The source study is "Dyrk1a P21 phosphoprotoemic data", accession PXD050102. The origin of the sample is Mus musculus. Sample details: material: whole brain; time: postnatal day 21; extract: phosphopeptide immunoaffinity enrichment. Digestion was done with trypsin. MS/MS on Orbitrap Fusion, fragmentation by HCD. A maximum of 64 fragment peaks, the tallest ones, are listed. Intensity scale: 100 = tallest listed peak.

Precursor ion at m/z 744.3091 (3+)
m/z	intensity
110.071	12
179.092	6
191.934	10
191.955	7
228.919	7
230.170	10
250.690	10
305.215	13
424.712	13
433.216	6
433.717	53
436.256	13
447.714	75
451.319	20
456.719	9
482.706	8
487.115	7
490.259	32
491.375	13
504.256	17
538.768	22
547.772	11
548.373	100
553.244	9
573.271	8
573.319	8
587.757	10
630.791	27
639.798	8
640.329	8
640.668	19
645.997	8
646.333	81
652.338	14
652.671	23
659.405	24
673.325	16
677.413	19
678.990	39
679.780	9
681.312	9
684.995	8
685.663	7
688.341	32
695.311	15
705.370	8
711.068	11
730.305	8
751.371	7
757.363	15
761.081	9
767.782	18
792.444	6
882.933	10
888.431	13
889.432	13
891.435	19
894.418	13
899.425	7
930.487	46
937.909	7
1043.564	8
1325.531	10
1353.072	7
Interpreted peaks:
y1 +K(+304.21)	451.32
y2 +P	548.37
y3 +E	677.41
y4 +D	792.44
b1 +(+304.21)-M	436.26
b2 +H	573.32
b3 +D	688.34
b6²⁺ +S(+79.97)HL	553.24
y3-H2O	659.41
b4-H3PO4	757.36
b5-H3PO4	894.42
b5-H3PO4²⁺	447.71
b6-H3PO4²⁺	504.26
b7-H3PO4²⁺	587.76
immonium H	110.07
whole tag	305.22
First choice: (+304.21)-MHDS(+79.97)HLS(+79.97)S(+79.97)DEPK(+304.21), probability 0.98
PTMs: a TMTpro tag on the N-terminus, phosphorylation on S4, phosphorylation on S7, phosphorylation on S8 and a TMTpro tag on K12; Precursor error: -0.5 ppm; Matched intensity: 35%; Species: Mus musculus; Measured neutral mass: 2229.905 Da; Order not shown by the fragments: S4-L6